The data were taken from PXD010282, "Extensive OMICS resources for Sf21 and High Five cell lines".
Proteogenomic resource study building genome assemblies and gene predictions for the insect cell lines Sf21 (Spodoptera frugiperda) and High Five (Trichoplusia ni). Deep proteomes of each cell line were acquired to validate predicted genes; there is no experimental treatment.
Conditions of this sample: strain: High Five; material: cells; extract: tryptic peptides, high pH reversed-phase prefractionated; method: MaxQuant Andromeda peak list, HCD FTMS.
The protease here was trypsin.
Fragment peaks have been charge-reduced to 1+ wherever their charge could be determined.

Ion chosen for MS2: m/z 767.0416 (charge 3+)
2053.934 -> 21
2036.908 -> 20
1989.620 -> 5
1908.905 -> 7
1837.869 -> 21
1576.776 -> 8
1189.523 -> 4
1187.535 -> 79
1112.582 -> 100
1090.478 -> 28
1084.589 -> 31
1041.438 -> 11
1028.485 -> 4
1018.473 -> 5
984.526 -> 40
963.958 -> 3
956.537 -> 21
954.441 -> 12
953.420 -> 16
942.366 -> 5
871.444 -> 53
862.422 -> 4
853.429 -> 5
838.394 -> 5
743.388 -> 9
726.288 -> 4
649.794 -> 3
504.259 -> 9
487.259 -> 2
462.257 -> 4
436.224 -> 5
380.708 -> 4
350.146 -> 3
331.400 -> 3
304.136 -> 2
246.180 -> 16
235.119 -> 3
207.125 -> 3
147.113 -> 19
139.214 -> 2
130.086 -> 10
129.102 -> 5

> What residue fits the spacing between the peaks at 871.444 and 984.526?
With a residue mass of 113.084, leucine or isoleucine (L/I) matches the gap of 113.082.

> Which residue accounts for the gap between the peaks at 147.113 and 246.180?
The residue mass of valine (V) is 99.068, which matches the gap of 99.067.

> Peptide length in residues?
It has 20 residues.

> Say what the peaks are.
{"147.113": "y1+ +K", "246.180": "y2+ +V", "462.257": "y4+ +SE", "838.394": "y7+ +NFD", "953.420": "y8+ +D", "1090.478": "y9+ +H", "1187.535": "y10+ +P", "504.259": "b4+", "743.388": "b7+ +PAA", "871.444": "b8+ +Q", "436.224": "b8++", "984.526": "b9+ +L", "1112.582": "b10+ +Q", "1837.869": "b16+", "2053.934": "b18+ +SE", "129.102": "y1-H2O+", "130.086": "y1-NH3+", "649.794": "y11-NH3++", "853.429": "b8-H2O+", "954.441": "b17-NH3++", "2036.908": "b18-NH3+", "1018.473": "b18-H2O++", "956.537": "a9+", "1084.589": "a10+", "207.125": "int. PH-CO", "235.119": "int. PH", "350.146": "int. PHD", "726.288": "int. PHDNFD"}

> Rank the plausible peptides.
EFARPAAQLQPHDNFDSEVK (confidence 0.99)

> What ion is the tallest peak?
Peak at m/z 1112.582, assigned b10+: the first 10 residues (EFARPAAQLQ), charge 1+.